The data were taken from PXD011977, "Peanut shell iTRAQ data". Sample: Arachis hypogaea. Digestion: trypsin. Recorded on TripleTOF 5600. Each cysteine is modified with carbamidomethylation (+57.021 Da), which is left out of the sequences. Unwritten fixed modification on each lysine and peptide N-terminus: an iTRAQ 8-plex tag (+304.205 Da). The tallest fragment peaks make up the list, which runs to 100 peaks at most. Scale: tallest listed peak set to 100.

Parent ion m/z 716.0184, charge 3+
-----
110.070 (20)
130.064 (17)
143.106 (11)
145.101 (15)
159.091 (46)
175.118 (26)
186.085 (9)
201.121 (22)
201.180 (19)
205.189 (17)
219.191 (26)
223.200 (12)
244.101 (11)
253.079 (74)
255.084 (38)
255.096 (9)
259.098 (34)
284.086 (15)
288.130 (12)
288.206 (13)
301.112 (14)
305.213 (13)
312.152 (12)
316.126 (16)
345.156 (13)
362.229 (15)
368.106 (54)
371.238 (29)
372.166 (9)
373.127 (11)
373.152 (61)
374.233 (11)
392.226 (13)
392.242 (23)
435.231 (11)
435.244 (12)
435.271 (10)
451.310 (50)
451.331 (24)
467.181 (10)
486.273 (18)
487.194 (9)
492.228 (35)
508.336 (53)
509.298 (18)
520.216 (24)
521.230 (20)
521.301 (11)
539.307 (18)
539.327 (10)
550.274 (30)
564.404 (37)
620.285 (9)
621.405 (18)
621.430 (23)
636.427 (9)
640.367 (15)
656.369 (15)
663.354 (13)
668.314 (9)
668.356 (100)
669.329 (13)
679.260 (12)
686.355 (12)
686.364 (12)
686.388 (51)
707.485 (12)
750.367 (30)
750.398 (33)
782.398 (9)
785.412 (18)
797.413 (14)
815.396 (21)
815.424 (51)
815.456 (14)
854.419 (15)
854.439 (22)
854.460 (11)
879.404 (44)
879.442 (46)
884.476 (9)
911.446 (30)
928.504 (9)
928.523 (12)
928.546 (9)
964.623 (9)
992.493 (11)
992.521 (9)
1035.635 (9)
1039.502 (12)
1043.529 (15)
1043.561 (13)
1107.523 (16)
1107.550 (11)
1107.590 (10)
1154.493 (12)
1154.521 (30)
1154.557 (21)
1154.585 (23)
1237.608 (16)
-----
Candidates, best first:
#1 SFEWGQDIESLDM[+15.9949]LR: very high
Mods: oxidation on M13
Elemental formula: C87[13C]7H144N23[15N]O31S
Precursor mass error: -1.0 ppm
Cleavages seen: 13 of 14
Organism: Arachis hypogaea
Measured neutral mass: 2145.033 Da
Peak annotations:
imm(W)	159.091
y1	175.118
y2	288.206
int. GQD	301.112
tag ion	305.213
y3-CH4SO	371.238
int. WGQ	372.166
int. EWG	373.152
b1	392.242
y3	435.244
int. WGQD	487.194
int. FEWG	520.216
b2-H2O	521.301
b2	539.307
y4	550.274
a3	640.367
y5	663.354
b3	668.356
y6-CH4SO	686.388
y6	750.367
y7-CH4SO	815.424
b4	854.439
b5	911.446
y8-CH4SO	928.504
y8	992.521
b6	1039.502
y9	1107.523
b7	1154.557